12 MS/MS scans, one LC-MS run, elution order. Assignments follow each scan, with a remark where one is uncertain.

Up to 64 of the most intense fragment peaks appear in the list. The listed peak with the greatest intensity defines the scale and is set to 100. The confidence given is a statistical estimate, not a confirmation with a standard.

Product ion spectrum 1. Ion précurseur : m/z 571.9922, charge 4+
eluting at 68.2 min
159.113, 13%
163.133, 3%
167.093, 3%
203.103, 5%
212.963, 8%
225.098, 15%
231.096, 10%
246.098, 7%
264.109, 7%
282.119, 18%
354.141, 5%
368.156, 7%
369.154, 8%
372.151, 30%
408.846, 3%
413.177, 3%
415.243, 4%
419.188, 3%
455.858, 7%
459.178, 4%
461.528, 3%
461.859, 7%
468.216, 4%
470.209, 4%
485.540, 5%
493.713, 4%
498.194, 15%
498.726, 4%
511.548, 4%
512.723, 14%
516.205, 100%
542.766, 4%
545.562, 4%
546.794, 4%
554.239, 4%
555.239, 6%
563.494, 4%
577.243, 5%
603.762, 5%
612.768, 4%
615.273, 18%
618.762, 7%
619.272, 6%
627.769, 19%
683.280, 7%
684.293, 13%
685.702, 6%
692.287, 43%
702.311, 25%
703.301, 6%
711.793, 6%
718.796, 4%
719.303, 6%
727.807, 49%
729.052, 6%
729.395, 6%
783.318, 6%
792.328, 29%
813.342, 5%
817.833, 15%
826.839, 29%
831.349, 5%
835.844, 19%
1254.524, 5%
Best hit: TEHTHSH[Carbamidomethyl]HTEEAESVGSHSE (prob. 0.20) or TEHTHSHH[Carbamidomethyl]TEEAESVGSHSE (prob. 0.20) or TEHTH[Carbamidomethyl]SHHTEEAESVGSHSE (prob. 0.20) or other (prob. 0.40)
Positional isomers that this scan does not fully resolve.
Fragment assignments for the first candidate: [(372.151, "y3"), (459.178, "y4"), (516.205, "y5"), (615.273, "y6"), (702.311, "y7"), (831.349, "y8"), (231.096, "b2"), (368.156, "b3"), (512.723, "b8^2"), (1254.524, "b10"), (627.769, "b10^2"), (692.287, "b11^2"), (461.859, "b11^3"), (727.807, "b12^2"), (485.540, "b12^3"), (792.328, "b13^2"), (835.844, "b14^2"), (684.293, "b18^3"), (354.141, "y3-18"), (498.194, "y5-18"), (813.342, "y8-18"), (554.239, "b9-18^2"), (618.762, "b10-18^2"), (683.280, "b11-18^2"), (718.796, "b12-18^2"), (783.318, "b13-18^2"), (826.839, "b14-18^2"), (203.103, "a2"), (225.098, "HS internal"), (264.109, "SH[Carbamidomethyl]-18 internal"), (282.119, "SH[Carbamidomethyl] internal"), (369.154, "GSHS internal"), (719.303, "b12-18^2 isotope")]

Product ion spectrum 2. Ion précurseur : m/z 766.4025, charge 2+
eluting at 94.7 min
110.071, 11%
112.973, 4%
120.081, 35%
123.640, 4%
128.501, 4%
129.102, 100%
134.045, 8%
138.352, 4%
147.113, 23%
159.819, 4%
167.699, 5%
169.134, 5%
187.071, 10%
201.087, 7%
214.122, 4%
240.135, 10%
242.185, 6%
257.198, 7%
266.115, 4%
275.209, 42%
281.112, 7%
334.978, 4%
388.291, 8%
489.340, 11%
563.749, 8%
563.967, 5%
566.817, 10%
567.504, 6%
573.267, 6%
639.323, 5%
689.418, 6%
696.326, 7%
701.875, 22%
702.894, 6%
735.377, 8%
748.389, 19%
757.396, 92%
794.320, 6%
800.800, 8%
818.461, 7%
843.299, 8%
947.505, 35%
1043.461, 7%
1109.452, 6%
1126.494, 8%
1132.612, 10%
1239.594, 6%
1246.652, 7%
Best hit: EGVNK[Carbamidomethyl]EEAETIKK (prob. 0.75) or other (prob. 0.25)
Fragment assignments: [(147.113, "y1"), (275.209, "y2"), (388.291, "y3"), (489.340, "y4"), (689.418, "y6"), (818.461, "y7"), (947.505, "y8"), (1132.612, "y9"), (566.817, "y9^2"), (1246.652, "y10"), (701.875, "y12^2"), (187.071, "b2"), (1043.461, "b9"), (129.102, "y1-18"), (257.198, "y2-18"), (696.326, "b6-18"), (1126.494, "b10-18"), (563.749, "b10-18^2"), (1239.594, "b11-18"), (757.396, "p-18^2"), (201.087, "EA internal"), (242.185, "IK internal")]

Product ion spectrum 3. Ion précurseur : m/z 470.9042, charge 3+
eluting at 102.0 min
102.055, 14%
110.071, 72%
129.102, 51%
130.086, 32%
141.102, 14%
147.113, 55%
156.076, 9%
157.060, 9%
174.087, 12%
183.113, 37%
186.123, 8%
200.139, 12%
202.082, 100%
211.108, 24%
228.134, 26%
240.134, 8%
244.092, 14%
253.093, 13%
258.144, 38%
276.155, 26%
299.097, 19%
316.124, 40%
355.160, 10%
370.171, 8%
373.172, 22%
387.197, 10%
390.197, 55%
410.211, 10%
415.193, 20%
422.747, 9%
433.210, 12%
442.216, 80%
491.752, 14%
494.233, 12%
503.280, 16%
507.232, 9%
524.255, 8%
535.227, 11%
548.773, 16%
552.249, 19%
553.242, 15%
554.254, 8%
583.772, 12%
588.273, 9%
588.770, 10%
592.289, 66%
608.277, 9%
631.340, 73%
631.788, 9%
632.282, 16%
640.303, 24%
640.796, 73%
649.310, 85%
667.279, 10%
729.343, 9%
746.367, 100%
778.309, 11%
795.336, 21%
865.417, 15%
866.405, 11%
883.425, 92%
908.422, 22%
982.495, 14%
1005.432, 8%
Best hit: INSNVHN[Deamidated]GAINEK (prob. 0.99)
Precursor mass error: +0.6 ppm; Bonds covered: 11 of 12; Protein's organism: Helicobacter pylori
Fragment assignments: [(147.113, "y1"), (276.155, "y2"), (390.197, "y3"), (503.280, "y4"), (631.340, "y6"), (746.367, "y7"), (883.425, "y8"), (442.216, "y8^2"), (982.495, "y9"), (491.752, "y9^2"), (548.773, "y10^2"), (592.289, "y11^2"), (649.310, "y12^2"), (228.134, "b2"), (908.422, "b9"), (129.102, "y1-18"), (130.086, "y1-17"), (258.144, "y2-18"), (373.172, "y3-17"), (729.343, "y7-17"), (865.417, "y8-18"), (866.405, "y8-17"), (433.210, "y8-18^2"), (583.772, "y11-17^2"), (640.303, "y12-18^2"), (640.796, "y12-17^2"), (211.108, "b2-17"), (200.139, "a2"), (174.087, "NS-28 internal"), (202.082, "NS internal"), (244.092, "NE internal"), (253.093, "HN[Deamidated] internal"), (316.124, "NSN internal"), (415.193, "NSNV internal"), (102.055, "immonium E"), (110.071, "immonium H")]

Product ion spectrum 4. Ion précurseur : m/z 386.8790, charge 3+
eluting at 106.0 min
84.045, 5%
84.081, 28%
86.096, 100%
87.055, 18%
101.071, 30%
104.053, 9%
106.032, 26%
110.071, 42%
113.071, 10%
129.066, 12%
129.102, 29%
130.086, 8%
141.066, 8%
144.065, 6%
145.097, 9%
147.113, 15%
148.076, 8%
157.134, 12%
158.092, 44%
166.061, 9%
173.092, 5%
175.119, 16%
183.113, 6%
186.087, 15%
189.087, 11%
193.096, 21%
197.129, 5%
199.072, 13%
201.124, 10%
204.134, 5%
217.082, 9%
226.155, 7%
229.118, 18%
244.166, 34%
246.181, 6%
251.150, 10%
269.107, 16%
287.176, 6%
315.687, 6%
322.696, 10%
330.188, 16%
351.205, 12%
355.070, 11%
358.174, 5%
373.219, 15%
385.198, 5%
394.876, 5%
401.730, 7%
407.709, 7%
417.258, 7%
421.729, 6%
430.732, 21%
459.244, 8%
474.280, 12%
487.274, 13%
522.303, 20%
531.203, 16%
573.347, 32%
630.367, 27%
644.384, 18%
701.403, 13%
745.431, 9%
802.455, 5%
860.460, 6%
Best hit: [Carbamidomethyl]-GALDTAGVNKR (prob. 0.75) or other (prob. 0.25)
Fragment assignments: [(175.119, "y1"), (417.258, "y3"), (573.347, "y5"), (287.176, "y5^2"), (644.384, "y6"), (322.696, "y6^2"), (745.431, "y7"), (373.219, "y7^2"), (860.460, "y8"), (430.732, "y8^2"), (487.274, "y9^2"), (186.087, "b2"), (421.729, "y8-18^2"), (87.055, "a1"), (158.092, "a2"), (84.081, "immonium K-17"), (86.096, "immonium L/I")]

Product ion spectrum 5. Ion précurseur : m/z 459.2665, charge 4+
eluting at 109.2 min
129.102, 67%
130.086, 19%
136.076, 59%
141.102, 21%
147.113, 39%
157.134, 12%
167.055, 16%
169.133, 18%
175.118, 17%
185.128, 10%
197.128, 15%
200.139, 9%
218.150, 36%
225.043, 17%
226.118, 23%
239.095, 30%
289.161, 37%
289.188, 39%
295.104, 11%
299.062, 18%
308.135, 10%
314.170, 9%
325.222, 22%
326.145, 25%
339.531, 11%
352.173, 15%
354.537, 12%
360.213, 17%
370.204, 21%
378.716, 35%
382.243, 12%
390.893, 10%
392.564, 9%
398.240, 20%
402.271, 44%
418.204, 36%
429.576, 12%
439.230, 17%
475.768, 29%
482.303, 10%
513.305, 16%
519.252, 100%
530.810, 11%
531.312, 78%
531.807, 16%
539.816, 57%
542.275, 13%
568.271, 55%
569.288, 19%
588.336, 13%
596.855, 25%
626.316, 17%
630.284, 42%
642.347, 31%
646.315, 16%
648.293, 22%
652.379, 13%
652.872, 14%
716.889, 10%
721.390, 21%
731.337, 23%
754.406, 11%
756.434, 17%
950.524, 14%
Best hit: [Carbamidomethyl]-KPVKPVKEDPQELAAK (prob. 0.35) or KPVKPVK[Carbamidomethyl]EDPQELAAK (prob. 0.10) or KPVK[Carbamidomethyl]PVKEDPQELAAK (prob. 0.10) or KPVKPVKE[Carbamidomethyl]DPQELAAK (prob. 0.10) or other (prob. 0.35)
Positional isomers that this scan does not fully resolve.
Fragment assignments for the first candidate: [(147.113, "y1"), (218.150, "y2"), (289.188, "y3"), (402.271, "y4"), (531.312, "y5"), (378.716, "y7^2"), (382.243, "b3"), (482.303, "b8^2"), (539.816, "b9^2"), (360.213, "b9^3"), (588.336, "b10^2"), (392.564, "b10^3"), (716.889, "b12^2"), (129.102, "y1-18"), (130.086, "y1-17"), (200.139, "y2-18"), (513.305, "y5-18"), (642.347, "y6-17"), (370.204, "y7-17^2"), (530.810, "b9-18^2"), (314.170, "ELA internal"), (325.222, "PVK internal"), (569.288, "PVKED internal")]

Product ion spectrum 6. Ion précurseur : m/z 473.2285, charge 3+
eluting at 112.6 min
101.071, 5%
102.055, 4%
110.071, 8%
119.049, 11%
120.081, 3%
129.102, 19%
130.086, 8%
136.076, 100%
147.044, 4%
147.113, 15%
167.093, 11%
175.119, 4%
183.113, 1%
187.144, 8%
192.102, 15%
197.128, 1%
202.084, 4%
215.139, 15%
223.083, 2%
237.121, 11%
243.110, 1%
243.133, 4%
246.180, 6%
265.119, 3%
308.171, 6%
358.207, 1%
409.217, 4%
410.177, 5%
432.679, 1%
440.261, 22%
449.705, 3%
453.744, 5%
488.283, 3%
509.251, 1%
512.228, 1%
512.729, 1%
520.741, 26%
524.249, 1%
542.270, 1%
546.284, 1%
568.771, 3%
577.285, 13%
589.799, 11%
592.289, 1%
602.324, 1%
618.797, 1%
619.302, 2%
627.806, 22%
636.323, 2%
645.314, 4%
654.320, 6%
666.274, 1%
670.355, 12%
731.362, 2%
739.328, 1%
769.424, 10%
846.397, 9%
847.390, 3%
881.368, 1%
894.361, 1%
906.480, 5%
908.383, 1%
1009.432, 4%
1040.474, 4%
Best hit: YTIH[Carbamidomethyl]DENNQVK (prob. 0.75) or other (prob. 0.25)
Fragment assignments: [(147.113, "y1"), (246.180, "y2"), (488.283, "y4"), (602.324, "y5"), (731.362, "y6"), (846.397, "y7"), (1040.474, "y8"), (520.741, "y8^2"), (577.285, "y9^2"), (627.806, "y10^2"), (265.119, "b2"), (129.102, "y1-18"), (130.086, "y1-17"), (512.228, "y8-17^2"), (568.771, "y9-17^2"), (618.797, "y10-18^2"), (237.121, "a2"), (187.144, "TI-28 internal"), (197.128, "TI-18 internal"), (215.139, "TI internal"), (243.110, "NQ internal"), (308.171, "IH[Carbamidomethyl] internal"), (409.217, "TIH[Carbamidomethyl] internal"), (524.249, "TIH[Carbamidomethyl]D internal"), (101.071, "immonium Q"), (102.055, "immonium E"), (110.071, "immonium H"), (136.076, "immonium Y"), (512.729, "y8-17^2 isotope"), (619.302, "y10-18^2 isotope")]

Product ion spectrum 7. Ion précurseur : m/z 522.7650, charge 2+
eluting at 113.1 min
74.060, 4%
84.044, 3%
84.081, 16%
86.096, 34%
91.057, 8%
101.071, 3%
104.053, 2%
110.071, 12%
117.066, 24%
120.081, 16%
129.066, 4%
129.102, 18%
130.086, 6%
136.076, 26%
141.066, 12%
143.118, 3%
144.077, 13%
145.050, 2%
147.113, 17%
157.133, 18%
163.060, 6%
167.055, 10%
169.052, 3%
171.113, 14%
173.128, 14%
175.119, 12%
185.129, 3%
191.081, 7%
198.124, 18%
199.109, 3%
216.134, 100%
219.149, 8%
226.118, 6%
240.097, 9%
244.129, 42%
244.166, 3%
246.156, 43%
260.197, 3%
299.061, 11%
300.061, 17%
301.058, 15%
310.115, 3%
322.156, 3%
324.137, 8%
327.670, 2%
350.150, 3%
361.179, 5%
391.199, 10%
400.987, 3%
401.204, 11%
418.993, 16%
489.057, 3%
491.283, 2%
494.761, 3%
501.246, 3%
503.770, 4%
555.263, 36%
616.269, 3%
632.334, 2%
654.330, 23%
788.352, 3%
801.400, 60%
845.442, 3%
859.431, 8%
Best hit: [Carbamidomethyl]-SVFVGHDAR (prob. 0.60) or other (prob. 0.40)
Fragment assignments: [(175.119, "y1"), (246.156, "y2"), (361.179, "y3"), (555.263, "y5"), (654.330, "y6"), (327.670, "y6^2"), (801.400, "y7"), (401.204, "y7^2"), (244.129, "b2"), (391.199, "b3"), (226.118, "b2-18"), (117.066, "a1"), (216.134, "a2"), (310.115, "GHD internal"), (110.071, "immonium H"), (120.081, "immonium F")]

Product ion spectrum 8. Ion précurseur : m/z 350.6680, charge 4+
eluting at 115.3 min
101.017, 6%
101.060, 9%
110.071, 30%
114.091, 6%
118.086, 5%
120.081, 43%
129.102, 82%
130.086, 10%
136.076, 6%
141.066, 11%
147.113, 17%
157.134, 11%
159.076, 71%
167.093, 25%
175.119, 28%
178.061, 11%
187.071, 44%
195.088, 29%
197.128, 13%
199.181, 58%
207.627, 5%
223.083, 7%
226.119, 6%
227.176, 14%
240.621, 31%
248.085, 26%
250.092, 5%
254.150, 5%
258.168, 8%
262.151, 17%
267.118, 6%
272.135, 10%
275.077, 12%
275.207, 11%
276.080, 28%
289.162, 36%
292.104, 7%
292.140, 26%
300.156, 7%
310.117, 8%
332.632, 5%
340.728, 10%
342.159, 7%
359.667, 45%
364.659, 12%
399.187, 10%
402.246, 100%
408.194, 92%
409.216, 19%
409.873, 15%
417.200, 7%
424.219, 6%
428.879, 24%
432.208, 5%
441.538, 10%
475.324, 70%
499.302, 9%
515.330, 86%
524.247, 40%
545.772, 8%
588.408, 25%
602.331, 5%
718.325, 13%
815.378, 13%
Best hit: DGHFKPH[Carbamidomethyl]DFSR (prob. 0.75) or other (prob. 0.25)
Fragment assignments: [(175.119, "y1"), (262.151, "y2"), (409.216, "y3"), (524.247, "y4"), (718.325, "y5"), (359.667, "y5^2"), (815.378, "y6"), (408.194, "y6^2"), (545.772, "y8^2"), (409.873, "y9^3"), (428.879, "y10^3"), (310.117, "b3"), (399.187, "y6-18^2"), (292.104, "b3-18"), (342.159, "GHF internal"), (110.071, "immonium H"), (120.081, "immonium F")]

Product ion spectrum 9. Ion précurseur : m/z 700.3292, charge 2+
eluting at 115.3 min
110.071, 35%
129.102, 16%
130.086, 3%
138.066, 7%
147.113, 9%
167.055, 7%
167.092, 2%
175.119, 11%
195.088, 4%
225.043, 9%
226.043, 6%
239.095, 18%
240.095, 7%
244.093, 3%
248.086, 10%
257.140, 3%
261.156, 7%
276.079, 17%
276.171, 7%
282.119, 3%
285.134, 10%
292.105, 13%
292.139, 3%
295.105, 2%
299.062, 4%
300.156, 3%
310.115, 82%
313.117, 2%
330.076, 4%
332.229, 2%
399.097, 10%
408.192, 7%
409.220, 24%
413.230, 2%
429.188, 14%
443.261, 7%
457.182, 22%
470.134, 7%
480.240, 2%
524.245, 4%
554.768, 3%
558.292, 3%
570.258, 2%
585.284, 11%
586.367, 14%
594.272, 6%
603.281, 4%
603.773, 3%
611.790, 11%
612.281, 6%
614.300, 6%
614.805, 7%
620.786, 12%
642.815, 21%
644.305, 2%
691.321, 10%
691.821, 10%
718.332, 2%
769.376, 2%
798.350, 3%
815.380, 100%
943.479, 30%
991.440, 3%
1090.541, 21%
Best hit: DGHFKPH[Carbamidomethyl]DFSR (prob. 0.75) or other (prob. 0.25)
Fragment assignments: [(175.119, "y1"), (409.220, "y3"), (524.245, "y4"), (718.332, "y5"), (815.380, "y6"), (408.192, "y6^2"), (943.479, "y7"), (1090.541, "y8"), (614.300, "y9^2"), (642.815, "y10^2"), (310.115, "b3"), (457.182, "b4"), (585.284, "b5"), (991.440, "b8"), (798.350, "y6-17"), (292.105, "b3-18"), (282.119, "a3"), (429.188, "a4"), (691.321, "p-18^2"), (691.821, "p-17^2"), (167.092, "GH-28 internal"), (195.088, "GH internal"), (257.140, "HF-28 internal"), (276.171, "FK internal"), (285.134, "HF internal"), (292.139, "PH[Carbamidomethyl] internal"), (413.230, "HFK internal"), (110.071, "immonium H"), (614.805, "y9^2 isotope")]

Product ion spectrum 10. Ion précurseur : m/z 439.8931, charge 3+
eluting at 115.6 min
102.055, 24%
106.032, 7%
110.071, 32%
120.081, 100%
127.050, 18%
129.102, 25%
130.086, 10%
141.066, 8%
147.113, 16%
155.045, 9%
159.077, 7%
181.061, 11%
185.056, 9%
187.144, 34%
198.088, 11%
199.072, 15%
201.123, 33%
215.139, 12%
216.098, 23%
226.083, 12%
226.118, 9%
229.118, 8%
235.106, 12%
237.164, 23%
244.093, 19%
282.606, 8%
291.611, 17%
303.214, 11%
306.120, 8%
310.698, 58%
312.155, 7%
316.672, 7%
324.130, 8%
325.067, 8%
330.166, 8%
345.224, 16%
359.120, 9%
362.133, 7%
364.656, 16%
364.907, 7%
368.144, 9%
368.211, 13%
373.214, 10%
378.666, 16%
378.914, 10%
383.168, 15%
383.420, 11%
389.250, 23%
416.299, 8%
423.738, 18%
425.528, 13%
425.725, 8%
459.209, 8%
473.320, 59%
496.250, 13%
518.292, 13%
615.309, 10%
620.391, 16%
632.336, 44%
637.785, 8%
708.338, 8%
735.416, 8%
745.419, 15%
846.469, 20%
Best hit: NEDITINEGK[Carbamidomethyl]K (prob. 0.70) or other (prob. 0.30)
Fragment assignments: [(147.113, "y1"), (389.250, "y3"), (518.292, "y4"), (632.336, "y5"), (316.672, "y5^2"), (745.419, "y6"), (373.214, "y6^2"), (846.469, "y7"), (423.738, "y7^2"), (244.093, "b2"), (359.120, "b3"), (129.102, "y1-18"), (130.086, "y1-17"), (615.309, "y5-17"), (226.083, "b2-18"), (216.098, "a2"), (312.155, "DIT-18 internal"), (330.166, "DIT internal"), (459.209, "EDIT internal"), (102.055, "immonium E")]

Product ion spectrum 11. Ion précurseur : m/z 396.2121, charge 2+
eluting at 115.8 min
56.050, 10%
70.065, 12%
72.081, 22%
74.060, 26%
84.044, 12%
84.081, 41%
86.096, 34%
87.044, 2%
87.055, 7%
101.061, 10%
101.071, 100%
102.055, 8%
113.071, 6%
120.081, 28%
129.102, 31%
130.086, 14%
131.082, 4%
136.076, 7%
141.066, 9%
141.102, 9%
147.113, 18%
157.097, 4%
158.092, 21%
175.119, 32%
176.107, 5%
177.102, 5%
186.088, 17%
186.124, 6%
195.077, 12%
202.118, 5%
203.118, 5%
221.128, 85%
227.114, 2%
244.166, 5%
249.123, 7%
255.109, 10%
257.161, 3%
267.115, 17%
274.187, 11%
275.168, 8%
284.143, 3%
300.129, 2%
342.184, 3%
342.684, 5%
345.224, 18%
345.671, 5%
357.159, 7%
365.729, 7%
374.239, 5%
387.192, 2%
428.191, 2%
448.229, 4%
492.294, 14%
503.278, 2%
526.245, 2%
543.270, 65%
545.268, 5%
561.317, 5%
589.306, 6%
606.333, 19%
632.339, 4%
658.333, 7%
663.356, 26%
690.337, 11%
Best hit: [Carbamidomethyl]-AGNFAVR (prob. 0.85) or other (prob. 0.15)
Precursor mass error: +1.3 ppm; Bonds covered: 6 of 6
Fragment assignments: [(175.119, "y1"), (274.187, "y2"), (345.224, "y3"), (492.294, "y4"), (606.333, "y5"), (663.356, "y6"), (186.088, "b2"), (300.129, "b3"), (257.161, "y2-17"), (589.306, "y5-17"), (101.071, "a1"), (158.092, "a2"), (72.081, "immonium V"), (87.055, "immonium N"), (120.081, "immonium F")]

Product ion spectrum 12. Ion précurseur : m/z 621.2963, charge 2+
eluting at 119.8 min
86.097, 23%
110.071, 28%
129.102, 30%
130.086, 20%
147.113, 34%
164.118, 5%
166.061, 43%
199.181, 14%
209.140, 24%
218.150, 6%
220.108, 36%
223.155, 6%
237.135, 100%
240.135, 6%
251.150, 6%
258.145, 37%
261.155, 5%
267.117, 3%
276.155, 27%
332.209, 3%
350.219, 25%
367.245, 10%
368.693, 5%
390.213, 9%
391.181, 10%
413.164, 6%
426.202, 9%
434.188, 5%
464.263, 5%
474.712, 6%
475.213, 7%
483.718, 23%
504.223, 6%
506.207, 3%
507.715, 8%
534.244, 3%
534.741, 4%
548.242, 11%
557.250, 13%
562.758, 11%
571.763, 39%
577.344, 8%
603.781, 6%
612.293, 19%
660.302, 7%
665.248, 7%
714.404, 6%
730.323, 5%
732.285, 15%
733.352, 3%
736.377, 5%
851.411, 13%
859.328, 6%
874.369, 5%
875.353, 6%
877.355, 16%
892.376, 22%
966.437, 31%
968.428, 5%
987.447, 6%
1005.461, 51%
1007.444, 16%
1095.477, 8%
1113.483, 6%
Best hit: unidentified

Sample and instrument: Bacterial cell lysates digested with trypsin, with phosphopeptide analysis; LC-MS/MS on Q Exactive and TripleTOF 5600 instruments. Conditions of this sample: organism: Helicobacter pylori. Peptides were produced with trypsin as the protease.